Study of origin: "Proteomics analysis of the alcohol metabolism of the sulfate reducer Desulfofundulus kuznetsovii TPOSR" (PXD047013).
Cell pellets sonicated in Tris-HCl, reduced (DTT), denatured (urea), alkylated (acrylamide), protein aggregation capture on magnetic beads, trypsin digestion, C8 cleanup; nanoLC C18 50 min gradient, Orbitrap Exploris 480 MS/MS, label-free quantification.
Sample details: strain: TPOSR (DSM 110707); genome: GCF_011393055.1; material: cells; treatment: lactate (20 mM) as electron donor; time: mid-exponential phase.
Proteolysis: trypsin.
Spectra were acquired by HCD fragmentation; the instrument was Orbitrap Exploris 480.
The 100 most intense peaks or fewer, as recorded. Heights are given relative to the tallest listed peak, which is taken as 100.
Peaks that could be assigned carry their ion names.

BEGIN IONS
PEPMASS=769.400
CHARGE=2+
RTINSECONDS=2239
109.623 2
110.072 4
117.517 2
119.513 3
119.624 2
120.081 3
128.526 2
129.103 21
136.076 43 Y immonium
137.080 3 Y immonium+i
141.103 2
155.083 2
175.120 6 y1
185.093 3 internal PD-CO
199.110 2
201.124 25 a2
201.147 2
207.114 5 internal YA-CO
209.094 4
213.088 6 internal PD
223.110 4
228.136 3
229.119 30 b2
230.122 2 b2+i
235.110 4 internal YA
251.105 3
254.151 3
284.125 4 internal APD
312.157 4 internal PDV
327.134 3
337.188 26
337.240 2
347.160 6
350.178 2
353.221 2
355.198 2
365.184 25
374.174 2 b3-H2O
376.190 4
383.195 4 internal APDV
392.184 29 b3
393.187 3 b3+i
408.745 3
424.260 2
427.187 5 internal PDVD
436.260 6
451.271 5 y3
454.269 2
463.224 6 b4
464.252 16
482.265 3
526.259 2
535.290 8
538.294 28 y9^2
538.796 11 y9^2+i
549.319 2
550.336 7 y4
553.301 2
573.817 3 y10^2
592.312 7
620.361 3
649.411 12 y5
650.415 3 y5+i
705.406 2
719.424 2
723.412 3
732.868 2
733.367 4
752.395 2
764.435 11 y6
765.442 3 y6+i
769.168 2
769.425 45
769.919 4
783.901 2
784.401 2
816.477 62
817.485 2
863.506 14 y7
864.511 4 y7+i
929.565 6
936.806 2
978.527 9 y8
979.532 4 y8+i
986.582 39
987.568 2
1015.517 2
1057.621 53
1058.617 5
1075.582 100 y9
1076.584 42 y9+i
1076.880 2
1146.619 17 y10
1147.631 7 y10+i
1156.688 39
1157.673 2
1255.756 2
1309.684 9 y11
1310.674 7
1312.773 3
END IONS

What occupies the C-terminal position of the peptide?
Arginine, i.e. R.

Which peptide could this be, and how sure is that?
DIYAPDVDVVYLR
Assignment confidence: 99%

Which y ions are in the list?
y1, y3, y4, y5, y6, y7, y8, y9, y10 and y11.

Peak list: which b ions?
b2, b3 and b4.

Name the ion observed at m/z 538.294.
The peak at m/z 538.294 is the ion y9^2, which here means the last 9 residues (PDVDVVYLR), charge 2+.